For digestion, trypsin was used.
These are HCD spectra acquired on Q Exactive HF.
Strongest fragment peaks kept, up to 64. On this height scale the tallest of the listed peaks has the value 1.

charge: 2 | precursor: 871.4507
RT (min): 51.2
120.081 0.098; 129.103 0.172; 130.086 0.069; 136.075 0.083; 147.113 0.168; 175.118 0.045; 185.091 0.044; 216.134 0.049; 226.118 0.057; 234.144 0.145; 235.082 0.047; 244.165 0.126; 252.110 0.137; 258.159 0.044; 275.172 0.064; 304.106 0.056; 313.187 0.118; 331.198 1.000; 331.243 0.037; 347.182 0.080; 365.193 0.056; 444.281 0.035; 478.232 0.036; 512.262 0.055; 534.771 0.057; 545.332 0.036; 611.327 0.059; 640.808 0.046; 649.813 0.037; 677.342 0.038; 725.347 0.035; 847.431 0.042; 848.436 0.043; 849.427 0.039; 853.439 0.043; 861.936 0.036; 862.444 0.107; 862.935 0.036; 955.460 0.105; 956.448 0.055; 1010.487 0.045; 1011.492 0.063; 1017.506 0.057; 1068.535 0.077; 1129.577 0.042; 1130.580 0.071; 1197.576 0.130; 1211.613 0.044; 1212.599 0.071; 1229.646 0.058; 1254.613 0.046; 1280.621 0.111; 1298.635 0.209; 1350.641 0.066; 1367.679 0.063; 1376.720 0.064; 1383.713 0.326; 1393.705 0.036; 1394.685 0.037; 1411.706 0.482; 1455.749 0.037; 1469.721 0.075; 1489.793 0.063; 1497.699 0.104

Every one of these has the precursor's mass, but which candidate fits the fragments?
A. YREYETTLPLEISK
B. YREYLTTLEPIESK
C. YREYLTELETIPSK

C
Number of matched b and y ions: 2 for A, 2 for B and 13 for C.

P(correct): 0.99
Annotation: 129.103 -> y1-H2O; 130.086 -> y1-NH3; 136.075 -> immonium Y; 147.113 -> y1; 185.091 -> int PS; 216.134 -> y2-H2O; 234.144 -> y2; 313.187 -> y3-H2O; 331.198 -> y3; 444.281 -> y4; 478.232 -> b7^2; 534.771 -> b8^2; 545.332 -> y5; 640.808 -> b10-H2O^2; 649.813 -> b10^2; 862.444 -> parent-H2O^2; 862.935 -> parent-NH3^2; 955.460 -> b7; 1068.535 -> b8; 1197.576 -> b9; 1280.621 -> b10-H2O; 1298.635 -> b10; 1383.713 -> a11; 1393.705 -> b11-H2O; 1394.685 -> b11-NH3; 1411.706 -> b11